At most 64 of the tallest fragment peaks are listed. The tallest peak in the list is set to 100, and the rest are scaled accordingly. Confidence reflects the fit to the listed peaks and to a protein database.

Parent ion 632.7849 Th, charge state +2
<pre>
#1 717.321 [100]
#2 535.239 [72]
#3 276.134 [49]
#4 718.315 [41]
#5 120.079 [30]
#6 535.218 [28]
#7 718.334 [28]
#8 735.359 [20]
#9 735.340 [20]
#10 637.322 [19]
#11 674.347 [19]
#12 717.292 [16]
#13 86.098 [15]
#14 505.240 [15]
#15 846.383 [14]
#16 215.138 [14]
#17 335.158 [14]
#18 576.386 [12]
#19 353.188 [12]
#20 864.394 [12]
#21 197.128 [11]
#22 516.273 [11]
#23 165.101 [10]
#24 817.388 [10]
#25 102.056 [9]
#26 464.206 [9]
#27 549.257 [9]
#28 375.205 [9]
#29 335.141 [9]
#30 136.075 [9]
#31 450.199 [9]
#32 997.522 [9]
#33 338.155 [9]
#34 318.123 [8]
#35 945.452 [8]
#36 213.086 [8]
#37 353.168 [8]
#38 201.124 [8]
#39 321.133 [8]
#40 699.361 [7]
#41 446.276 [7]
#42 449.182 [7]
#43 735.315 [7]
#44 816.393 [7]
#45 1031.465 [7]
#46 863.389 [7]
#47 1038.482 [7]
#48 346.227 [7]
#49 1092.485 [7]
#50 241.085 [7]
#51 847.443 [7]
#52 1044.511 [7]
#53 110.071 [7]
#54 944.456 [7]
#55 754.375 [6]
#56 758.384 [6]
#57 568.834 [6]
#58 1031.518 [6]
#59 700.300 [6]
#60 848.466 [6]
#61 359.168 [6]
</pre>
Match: [+42.0106]-MFQVPDSEGGR, probability 0.90
Mods: acetylation on the N-terminus | Elemental formula: C53H81N15O19S | Precursor mass error: -0.1 ppm | Share of listed intensity explained: 25% | Backbone bonds with an ion: 4 of 10 | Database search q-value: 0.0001 | Protein match: Jupiter microtubule associated homolog 2 (JPT2, Q9H910) | Organism: Homo sapiens | Observed mass: 1263.555 Da
Assigned peaks: imm E 102.06, imm F 120.08, b2 321.13, y7 2+ 359.17, int. FQV 375.21, b3 449.18, y9-NH3 2+ 464.21, y5 505.24, y7-NH3 700.30, y7 717.32, y8 816.39, y9 944.46

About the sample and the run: The sample was obtained from Homo sapiens. Experimental condition: material: induced pluripotent stem cells; strain: 32R1-P32. For digestion, trypsin was used. Note that the instrument was TripleTOF 5600.